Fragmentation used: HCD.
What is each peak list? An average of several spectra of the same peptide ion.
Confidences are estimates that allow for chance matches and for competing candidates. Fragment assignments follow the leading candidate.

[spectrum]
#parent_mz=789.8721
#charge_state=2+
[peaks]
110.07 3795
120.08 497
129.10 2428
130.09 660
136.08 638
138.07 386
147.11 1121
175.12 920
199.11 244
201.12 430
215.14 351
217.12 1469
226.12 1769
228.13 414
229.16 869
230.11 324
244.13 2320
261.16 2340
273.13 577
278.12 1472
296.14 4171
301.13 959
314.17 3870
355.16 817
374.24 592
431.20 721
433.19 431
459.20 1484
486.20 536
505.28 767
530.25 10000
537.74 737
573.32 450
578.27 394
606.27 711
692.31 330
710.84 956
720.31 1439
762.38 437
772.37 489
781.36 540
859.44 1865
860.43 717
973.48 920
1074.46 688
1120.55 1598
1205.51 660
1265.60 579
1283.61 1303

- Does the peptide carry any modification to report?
  No modifications to list.

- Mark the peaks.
  y1 147.11
y2 261.16
y3 374.24
y4 505.28
y6 762.38
y7 859.44
y8 973.48
y9 1120.55
y10 1283.61
y11++ 710.84
b3 296.14
b4 459.20
b5 606.27
b6 720.31
b9 1074.46
b9++ 537.74
b10 1205.51
y1-H2O 129.10
y1-NH3 130.09
y2-NH3 244.13
y10-H2O 1265.60
b3-H2O 278.12
a4 431.20
a5 578.27
a6 692.31
p-NH3++ 781.36
internal-PQ 226.12
internal-IN 228.13
internal-HY-CO 273.13
internal-HY 301.13
internal-PQE 355.16
internal-PQEM 486.20
immonium H 110.07
immonium F 120.08
immonium Y 136.08
y7 isotope 860.43

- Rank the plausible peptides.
  SAHYFNPQEMINK
Confidence: 0.99
Next best: none

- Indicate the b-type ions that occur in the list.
  b3, b4, b5, b6, b9 and b10.

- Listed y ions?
  y1, y2, y3, y4, y6, y7, y8, y9, y10 and y11.